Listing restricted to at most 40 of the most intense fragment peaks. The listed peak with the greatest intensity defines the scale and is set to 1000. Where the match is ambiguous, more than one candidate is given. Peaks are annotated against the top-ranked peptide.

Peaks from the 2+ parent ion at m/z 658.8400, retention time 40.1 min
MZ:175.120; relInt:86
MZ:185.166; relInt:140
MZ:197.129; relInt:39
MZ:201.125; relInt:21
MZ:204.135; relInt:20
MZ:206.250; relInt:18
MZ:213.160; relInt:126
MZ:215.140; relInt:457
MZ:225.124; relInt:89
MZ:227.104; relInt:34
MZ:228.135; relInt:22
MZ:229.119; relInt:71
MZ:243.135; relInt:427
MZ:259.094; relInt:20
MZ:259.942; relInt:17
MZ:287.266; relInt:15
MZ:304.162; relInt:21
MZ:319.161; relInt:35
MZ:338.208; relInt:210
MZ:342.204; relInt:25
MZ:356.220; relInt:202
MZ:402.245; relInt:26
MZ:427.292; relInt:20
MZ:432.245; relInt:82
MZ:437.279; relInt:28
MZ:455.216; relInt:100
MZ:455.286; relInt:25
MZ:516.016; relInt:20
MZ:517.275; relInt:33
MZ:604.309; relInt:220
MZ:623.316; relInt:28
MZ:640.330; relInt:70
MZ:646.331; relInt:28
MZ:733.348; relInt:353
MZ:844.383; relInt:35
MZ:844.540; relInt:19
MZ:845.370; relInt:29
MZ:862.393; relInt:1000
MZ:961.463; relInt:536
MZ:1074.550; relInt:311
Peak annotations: 175.12 is y1 | 185.17 is int LV-CO | 201.13 is int VE-CO | 213.16 is int LV | 215.14 is a2 | 225.12 is b2-H2O | 229.12 is int VE | 243.14 is b2 | 259.09 is int EE | 304.16 is y2 | 338.21 is b3-H2O | 342.20 is int LVE | 356.22 is b3 | 427.29 is a4 | 437.28 is b4-H2O | 455.29 is b4 | 517.28 is y4 | 604.31 is y5 | 733.35 is y6 | 844.38 is y7-H2O | 845.37 is y7-NH3 | 862.39 is y7 | 961.46 is y8 | 1074.55 is y9
Best match: EILVEESNVQ[Deamidated]R (low, 55%) / EILVEESN[Deamidated]VQR (low, 45%)
Too few site-determining ions to place the modification firmly.
Protein match: Serine/threonine-protein phosphatase 4 catalytic subunit (PPP4C, P60510) | Location: 34-44 | Neutral mass: 1315.665 Da

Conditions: The biological material was derived from Homo sapiens. The digestion used trypsin. Fragmentation technique: HCD.